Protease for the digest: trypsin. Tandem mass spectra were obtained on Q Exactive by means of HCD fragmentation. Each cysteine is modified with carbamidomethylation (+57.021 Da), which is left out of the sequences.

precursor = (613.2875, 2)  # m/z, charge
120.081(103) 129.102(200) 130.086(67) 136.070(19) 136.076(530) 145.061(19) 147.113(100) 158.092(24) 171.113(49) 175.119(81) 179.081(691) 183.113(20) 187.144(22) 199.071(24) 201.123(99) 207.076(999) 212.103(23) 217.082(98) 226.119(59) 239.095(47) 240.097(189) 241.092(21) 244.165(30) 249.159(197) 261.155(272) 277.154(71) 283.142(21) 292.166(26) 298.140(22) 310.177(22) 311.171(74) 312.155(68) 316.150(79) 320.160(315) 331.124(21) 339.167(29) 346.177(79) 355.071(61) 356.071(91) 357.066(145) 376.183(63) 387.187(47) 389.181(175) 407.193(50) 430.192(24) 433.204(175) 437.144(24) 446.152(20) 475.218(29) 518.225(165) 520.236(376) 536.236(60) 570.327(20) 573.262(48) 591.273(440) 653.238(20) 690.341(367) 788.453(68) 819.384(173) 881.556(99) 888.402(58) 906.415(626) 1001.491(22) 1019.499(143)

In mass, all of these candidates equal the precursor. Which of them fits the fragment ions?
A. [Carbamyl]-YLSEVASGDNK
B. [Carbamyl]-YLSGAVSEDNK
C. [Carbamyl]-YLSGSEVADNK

Candidate A. Matches (b and y ions) = 14 for A, 9 for B and 9 for C.

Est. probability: 0.90
Assigned peaks: 207.076 b1+, 179.081 a1+, 906.415 y9+, 136.076 Y immonium, 591.273 y6+, 520.236 y5+, 690.341 y7+, 320.160 b2+, 261.155 y2+, 129.102 y1-H2O+, 433.204 y4+, 389.181 b3-H2O+, 819.384 y8+, 518.225 b4-H2O+, 1019.499 y10+, 147.113 y1+, 201.123 int. LS, 217.082 int. SE, 316.150 int. SEV, 130.086 y1-NH3+, 376.183 y3+, 536.236 b4+, 888.402 y9-H2O+, 407.193 b3+, 171.113 int. VA, 573.262 y6-H2O+, 387.187 int. SEVA, 292.166 a2+, 199.071 int. SE-H2O, 298.140 int. SEV-H2O, 1001.491 y10-H2O+, 331.124 int. ASGD, 183.113 int. LS-H2O, 145.061 int. SG